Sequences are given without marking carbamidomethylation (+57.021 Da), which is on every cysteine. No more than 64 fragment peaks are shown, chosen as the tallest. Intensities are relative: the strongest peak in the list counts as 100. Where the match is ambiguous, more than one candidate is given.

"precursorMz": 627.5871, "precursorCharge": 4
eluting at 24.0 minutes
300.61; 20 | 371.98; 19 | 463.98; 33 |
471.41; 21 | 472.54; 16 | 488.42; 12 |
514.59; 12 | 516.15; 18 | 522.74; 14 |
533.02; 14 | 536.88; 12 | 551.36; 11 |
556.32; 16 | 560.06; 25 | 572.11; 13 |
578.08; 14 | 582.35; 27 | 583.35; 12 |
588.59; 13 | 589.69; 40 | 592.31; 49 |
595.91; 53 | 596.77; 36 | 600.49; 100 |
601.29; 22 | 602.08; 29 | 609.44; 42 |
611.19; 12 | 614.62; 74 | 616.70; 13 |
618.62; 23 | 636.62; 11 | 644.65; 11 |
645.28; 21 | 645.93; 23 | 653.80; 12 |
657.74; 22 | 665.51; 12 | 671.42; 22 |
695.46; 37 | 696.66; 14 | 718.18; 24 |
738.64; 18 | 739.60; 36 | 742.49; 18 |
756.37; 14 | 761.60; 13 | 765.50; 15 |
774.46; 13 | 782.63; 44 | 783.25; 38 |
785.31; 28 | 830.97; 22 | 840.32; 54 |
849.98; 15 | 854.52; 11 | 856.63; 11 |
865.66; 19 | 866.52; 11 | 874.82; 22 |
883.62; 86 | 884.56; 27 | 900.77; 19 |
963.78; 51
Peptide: RGLSPACSDSSTLTLIHSALHKR, probability 90%
Chemical formula: C105H179N35O34S
Calculated mass: 2506.3074 Da
Mass error: +4.7 ppm
Cleavages seen: 5 of 22
Protein match: Ciliary rootlet coiled-coil, rootletin (Crocc, A0A8I5ZN13)
Position in protein: 511-533
Peak labels:
- b7++, 371.98
- b11++, 560.06
- b6, 582.35
- b6 13C, 583.35
- y16+++, 589.69
- y12++, 695.46
- b7, 742.49
- y14++, 782.63
- y15++, 840.32
- y16++, 883.62
- y17++, 963.78

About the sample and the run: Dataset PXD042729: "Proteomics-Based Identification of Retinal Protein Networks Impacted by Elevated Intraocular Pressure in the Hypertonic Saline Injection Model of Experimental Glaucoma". The sample was taken from Rattus norvegicus. Recorded for this sample: strain: Brown Norway; material: retina. Proteolysis was carried out with trypsin. The instrument was LTQ Orbitrap Velos. Fragment tolerance: 0.5 m/z.